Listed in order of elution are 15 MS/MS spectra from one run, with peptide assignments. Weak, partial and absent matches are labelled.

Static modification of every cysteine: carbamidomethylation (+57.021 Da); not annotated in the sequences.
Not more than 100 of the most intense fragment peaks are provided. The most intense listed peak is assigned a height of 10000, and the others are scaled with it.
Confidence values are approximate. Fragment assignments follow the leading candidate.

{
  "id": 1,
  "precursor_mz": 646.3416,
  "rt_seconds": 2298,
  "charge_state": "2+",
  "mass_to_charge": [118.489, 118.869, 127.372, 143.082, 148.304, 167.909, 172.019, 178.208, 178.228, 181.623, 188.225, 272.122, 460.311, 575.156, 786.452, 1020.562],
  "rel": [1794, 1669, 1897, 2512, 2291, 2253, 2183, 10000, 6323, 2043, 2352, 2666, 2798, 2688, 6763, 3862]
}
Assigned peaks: y5 786.452, y7 +AY 1020.562, b2 +AA 143.082, b3 +E 272.122
Call: AAEAYQK[GG]QLR [0.90]

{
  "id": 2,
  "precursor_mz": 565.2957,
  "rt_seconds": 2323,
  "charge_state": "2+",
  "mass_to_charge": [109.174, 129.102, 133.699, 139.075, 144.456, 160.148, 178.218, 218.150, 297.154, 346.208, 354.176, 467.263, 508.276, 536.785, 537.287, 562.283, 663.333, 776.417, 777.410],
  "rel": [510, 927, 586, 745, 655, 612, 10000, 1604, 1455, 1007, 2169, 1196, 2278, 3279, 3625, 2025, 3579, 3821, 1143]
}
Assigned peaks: y2 +AK 218.150, y4 +GA 346.208, y6 +SE 562.283, y7 +T 663.333, y8 +L 776.417, b2 +[Gln->pyro-Glu]-QK[GG] 354.176, b3 +L 467.263, y1-H2O 129.102
Call: [Gln->pyro-Glu]-QK[GG]LTSEGAAK [0.99]

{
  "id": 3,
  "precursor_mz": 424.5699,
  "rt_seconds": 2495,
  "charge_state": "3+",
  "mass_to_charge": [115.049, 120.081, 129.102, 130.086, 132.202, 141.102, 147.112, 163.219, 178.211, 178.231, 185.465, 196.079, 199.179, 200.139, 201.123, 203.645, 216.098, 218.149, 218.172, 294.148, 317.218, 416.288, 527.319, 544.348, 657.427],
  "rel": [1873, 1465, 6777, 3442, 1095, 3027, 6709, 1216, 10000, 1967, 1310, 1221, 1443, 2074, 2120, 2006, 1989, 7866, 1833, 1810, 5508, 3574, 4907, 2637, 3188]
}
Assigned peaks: y1 +K 147.112, y2 +A 218.149, y3 +V 317.218, y4 +V 416.288, y5 +Q 544.348, y6 +L 657.427, y1-H2O 129.102, y1-NH3 130.086, y2-H2O 200.139, y2-NH3 201.123, y5-NH3 527.319, a2 216.098
Call: NEEK[GG]LQVVAK [0.99]

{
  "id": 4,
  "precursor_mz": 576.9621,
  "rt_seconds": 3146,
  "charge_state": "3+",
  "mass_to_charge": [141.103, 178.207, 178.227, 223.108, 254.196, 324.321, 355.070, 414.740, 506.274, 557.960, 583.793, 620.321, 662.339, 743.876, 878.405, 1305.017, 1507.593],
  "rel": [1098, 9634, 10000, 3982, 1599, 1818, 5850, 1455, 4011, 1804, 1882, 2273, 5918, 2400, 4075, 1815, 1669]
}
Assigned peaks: y4 506.274, y5 +N 620.321, y7 +EE 878.405, y11++ 662.339, y12++ +Y 743.876
Call: K[GG]YGLFKEENPYAR [0.90]

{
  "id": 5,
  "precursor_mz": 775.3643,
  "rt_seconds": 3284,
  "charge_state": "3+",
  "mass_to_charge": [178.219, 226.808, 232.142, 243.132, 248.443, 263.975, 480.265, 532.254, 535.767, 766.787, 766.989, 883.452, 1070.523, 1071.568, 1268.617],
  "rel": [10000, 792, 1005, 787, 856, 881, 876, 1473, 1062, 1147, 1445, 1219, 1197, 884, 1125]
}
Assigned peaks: y2 +GR 232.142, y5 +QGD 532.254, y10 1070.523, y10++ 535.767, y12 +PT 1268.617, y16++ 883.452
Call: [Acetyl]-SGEENPASK[GG]PTPVQDVQGDGR [0.90]

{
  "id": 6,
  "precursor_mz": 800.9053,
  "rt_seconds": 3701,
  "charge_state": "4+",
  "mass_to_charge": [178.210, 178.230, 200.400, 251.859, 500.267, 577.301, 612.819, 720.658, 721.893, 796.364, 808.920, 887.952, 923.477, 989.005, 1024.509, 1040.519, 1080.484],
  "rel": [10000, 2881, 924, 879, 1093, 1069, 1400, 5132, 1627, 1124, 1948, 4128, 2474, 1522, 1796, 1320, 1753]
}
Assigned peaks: y14++ 721.893, y16++ +SS 808.920, y18++ +SA 887.952, y19++ +A 923.477, y20++ +M 989.005, y21++ +A 1024.509, b9 1040.519
Call: QEIQEGQINIAMASASSPASSGGSGKLPSRK[GG] [0.30]; or QEIQEGQINIAMASASSPASSGGSGK[GG]LPSRK [0.30]
Positional isomers that this scan does not fully resolve.

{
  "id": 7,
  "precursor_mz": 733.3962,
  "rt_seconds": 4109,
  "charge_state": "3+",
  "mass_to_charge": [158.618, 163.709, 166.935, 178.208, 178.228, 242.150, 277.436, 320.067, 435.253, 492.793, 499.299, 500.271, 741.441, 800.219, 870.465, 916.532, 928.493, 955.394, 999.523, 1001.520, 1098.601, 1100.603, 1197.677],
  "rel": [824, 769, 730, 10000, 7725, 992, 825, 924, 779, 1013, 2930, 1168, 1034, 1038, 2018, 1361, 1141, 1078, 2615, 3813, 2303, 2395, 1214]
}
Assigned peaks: y4 499.299, y5 +K[GG] 741.441, y6 +E 870.465, y7 +M 1001.520, y8 +V 1100.603, b8 928.493, b9 +A 999.523, b9++ 500.271, b10 +V 1098.601, b11 +V 1197.677, int(LQ) 242.150
Call: KLQEQLMGAVVMEK[GG]PNIR [0.90]

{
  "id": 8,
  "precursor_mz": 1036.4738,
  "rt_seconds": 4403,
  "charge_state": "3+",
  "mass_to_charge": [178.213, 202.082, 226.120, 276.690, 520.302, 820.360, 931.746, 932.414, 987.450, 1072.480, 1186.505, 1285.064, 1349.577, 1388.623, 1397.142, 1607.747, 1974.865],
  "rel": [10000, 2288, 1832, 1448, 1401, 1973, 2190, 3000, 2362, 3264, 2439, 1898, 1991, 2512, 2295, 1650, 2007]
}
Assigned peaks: y9 1072.480, y10 +N 1186.505, y11 +Y 1349.577, y16++ 987.450, y23++ 1397.142, b2 +NS 202.082, y23-NH3++ 1388.623
Call: NSLPQYQATMPDGK[GG]LYNFCNSSCVAK [0.60]

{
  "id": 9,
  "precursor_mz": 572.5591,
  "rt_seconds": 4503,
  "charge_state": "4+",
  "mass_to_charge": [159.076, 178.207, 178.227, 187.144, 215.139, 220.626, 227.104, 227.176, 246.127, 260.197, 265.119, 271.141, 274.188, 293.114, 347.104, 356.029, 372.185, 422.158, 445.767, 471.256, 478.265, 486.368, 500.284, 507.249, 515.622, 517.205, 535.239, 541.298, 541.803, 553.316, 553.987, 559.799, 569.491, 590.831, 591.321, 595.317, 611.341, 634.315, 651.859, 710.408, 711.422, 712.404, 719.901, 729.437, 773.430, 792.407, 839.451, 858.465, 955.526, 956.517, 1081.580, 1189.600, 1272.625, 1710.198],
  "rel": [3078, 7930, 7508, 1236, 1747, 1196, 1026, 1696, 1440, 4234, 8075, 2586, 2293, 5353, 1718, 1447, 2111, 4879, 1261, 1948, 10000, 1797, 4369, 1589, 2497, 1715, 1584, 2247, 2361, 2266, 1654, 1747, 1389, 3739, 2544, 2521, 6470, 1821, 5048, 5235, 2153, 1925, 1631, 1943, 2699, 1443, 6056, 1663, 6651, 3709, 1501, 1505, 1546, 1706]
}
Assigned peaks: y2 +VR 274.188, y4 +PE 500.284, y6 +TK 729.437, y7 +E 858.465, y8 +P 955.526, y8++ 478.265, y9++ +Y 559.799, y10++ +A 595.317, y11++ +L 651.859, y12+++ +K[GG] 515.622, y13+++ +I 553.316, b3 +DAC 347.104, b5 +LG 517.205, y6-H2O 711.422, y6-NH3 712.404, b9-NH3 1081.580, b9-NH3++ 541.298, a2 159.076, b9-NH3++ isotope 541.803
Call: DACLGIIK[GG]LAYPETKPEVR [0.99]

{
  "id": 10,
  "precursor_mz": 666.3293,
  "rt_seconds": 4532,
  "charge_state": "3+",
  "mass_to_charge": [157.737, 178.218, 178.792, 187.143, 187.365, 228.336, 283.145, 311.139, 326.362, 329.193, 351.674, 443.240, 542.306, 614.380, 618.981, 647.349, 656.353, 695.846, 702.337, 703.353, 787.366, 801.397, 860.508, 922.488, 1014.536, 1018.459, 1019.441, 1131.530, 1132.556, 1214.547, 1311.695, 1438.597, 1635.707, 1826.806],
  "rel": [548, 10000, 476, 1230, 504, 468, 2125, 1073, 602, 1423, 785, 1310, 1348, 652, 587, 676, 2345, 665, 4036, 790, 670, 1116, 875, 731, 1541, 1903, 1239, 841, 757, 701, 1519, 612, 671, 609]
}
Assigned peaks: y3 +PGR 329.193, y4 +N 443.240, y5 +V 542.306, y6 +C 702.337, y6++ 351.674, y7 +V 801.397, y9 +GC 1018.459, y10 +L 1131.530, b2 +YF 311.139, a2 283.145
Call: YFVK[GG]DVLGCVCVNPGR [0.99]

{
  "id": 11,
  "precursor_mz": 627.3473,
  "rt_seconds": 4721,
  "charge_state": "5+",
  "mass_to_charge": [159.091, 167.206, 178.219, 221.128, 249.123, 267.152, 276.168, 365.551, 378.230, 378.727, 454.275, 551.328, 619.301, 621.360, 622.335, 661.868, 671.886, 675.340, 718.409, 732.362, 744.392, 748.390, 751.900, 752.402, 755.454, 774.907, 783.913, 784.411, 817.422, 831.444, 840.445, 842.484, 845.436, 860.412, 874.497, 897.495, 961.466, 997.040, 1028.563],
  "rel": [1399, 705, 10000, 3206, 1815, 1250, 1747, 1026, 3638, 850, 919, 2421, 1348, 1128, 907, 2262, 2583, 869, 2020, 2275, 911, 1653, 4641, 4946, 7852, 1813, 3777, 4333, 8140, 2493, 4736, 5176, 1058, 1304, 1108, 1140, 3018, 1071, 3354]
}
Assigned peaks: y6 755.454, y6++ 378.230, y7 +S 842.484, y8 +W 1028.563, b14++ 748.390, b15++ +A 783.913, b16++ +L 840.445, y12-H2O++ 661.868, y13-H2O++ 718.409, b15-H2O++ 774.907, b16-H2O++ 831.444, immonium W 159.091, b15++ isotope 784.411
Call: EDPPRPTPRPPPSAALLAGALWSPGLAK[GG]R [0.60]

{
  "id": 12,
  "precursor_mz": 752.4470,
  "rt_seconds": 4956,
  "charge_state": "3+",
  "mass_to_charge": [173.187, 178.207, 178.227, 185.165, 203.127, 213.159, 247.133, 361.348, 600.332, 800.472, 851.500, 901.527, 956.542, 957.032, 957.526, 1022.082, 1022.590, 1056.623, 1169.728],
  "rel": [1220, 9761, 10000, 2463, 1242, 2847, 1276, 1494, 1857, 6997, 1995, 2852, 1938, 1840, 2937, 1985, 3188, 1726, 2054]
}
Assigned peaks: y8 1056.623, y13++ 800.472, y15++ +TT 901.527, y17++ +LQ 1022.082, b2 +VL 213.159, y16-H2O++ 956.542, y16-NH3++ 957.032, a2 185.165, y16-NH3++ isotope 957.526, y17++ isotope 1022.590
Call: VLLQTTPPHVIGQLDK[GG]LIR [0.60]

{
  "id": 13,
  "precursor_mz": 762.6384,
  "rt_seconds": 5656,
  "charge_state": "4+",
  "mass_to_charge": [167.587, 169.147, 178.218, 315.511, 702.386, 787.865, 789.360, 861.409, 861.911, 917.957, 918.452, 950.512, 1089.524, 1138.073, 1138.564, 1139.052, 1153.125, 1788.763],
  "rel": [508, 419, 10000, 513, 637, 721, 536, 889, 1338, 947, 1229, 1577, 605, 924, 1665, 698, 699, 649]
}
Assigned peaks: y12++ 787.865, y13++ +F 861.409, y14++ +L 917.957, y17++ +TEI 1089.524, y18++ +P 1138.073, b7 702.386, y13++ isotope 861.911, y14++ isotope 918.452
Call: IAEAFGIAPTEILFCTLNSHK[GG]VDMQK [0.55]

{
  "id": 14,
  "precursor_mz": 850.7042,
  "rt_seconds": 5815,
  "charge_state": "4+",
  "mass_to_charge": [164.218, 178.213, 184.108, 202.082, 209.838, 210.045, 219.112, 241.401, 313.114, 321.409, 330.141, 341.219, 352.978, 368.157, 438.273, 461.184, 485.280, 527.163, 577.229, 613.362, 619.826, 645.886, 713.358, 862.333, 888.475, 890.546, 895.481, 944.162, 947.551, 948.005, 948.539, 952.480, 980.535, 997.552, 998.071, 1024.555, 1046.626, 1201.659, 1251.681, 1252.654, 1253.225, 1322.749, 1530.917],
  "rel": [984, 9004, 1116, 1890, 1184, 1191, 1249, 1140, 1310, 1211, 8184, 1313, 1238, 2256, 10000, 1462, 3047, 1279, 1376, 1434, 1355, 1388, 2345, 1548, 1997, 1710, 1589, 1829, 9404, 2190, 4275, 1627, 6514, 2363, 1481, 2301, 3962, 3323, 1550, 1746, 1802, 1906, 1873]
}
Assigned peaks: y3 +PPK 341.219, y4 +P 438.273, y8 890.546, y9 +G 947.551, y10 +V 1046.626, y13 +LEK[GG] 1530.917, y27+++ 980.535, b2 +SN 202.082, b3 +Q 330.141, b4 +M 461.184, b3-NH3 313.114
Call: SNQMPSLGALYSAEHGLLLEK[GG]VGPELLPPPK [0.90]

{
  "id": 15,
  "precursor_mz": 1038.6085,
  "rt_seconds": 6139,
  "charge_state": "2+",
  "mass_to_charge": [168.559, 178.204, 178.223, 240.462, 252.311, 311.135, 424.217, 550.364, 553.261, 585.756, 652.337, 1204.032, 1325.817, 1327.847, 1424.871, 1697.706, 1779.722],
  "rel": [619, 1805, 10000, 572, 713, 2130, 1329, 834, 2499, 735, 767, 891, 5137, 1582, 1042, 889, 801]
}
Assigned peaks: y12 1325.817, y13 +V 1424.871, b3 +[Gln->pyro-Glu]-QAQ 311.135, b4 +I 424.217, b5 +E 553.261, b6 +V 652.337
Call: [Gln->pyro-Glu]-QAQIEVVPSASALIIK[GG]ALK [0.85]; or [Gln->pyro-Glu]-QAQIEVVPSASALIIKALK[GG] [0.05]
Positional isomers that this scan does not fully resolve.

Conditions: Origin (species): Homo sapiens. The sample: strain: HEK293T; material: cells; extract: K-ε-GG ubiquitin remnant peptide enrichment. The sample was digested using trypsin. The peptide ions were fragmented by HCD; the mass spectrometer was Orbitrap Fusion Lumos.